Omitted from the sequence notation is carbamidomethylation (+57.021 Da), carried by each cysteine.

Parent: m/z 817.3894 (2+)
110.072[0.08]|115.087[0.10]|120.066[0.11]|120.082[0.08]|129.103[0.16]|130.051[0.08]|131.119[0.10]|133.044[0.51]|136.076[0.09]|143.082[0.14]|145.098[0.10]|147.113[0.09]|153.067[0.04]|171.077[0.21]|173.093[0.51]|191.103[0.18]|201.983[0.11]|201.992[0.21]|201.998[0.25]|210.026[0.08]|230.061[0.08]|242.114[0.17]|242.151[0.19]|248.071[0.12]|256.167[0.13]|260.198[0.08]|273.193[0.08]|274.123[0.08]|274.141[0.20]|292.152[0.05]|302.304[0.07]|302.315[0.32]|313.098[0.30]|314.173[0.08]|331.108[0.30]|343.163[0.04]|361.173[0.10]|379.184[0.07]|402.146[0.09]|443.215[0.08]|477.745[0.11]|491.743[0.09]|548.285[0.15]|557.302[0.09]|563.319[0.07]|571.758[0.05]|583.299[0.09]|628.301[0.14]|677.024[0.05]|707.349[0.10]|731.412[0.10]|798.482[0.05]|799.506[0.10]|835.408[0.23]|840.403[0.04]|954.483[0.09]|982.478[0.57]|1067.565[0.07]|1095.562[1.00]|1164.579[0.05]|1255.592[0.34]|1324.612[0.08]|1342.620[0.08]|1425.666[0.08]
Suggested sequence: AALQEGHQFLCSTAT [99%]
Modifications: only the fixed ones
Elemental formula: C69H108N20O24S
Monoisotopic mass: 1632.7566 Da
Explained intensity: 60%
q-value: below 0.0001
From protein: Bis(5'-nucleosyl)-tetraphosphatase [asymmetrical] (NUDT2, Q29RJ1)
Species: Bos taurus
Precursor neutral mass: 1632.764 Da
Order taken from the database: Q4-H7
Ions assigned: H immonium 110.072, a2 115.087, y1 120.066, F immonium 120.082, C(cam) immonium 133.044, b2 143.082, y2-H2O 173.093, y2 191.103, int CS-H2O 230.061, int LQ 242.151, int CS 248.071, b3 256.167, int LC 274.123, y3-H2O 274.141, y3 292.152, y4-H2O 361.173, y4 379.184, b9 2+ 491.743, b10 2+ 548.285, b11 2+ 628.301, b7 707.349, b8 835.408, a9 954.483, b9 982.478, a10 1067.565, b10 1095.562, b11 1255.592, b12-H2O 1324.612, b12 1342.620, b13-H2O 1425.666

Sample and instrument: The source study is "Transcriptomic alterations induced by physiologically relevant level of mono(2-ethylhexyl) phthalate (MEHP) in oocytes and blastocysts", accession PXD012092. Species of origin: Bos taurus. Recorded for this sample: material: in vitro matured oocytes (pool of 200). Protein cleavage by trypsin. MS instrument: Q Exactive.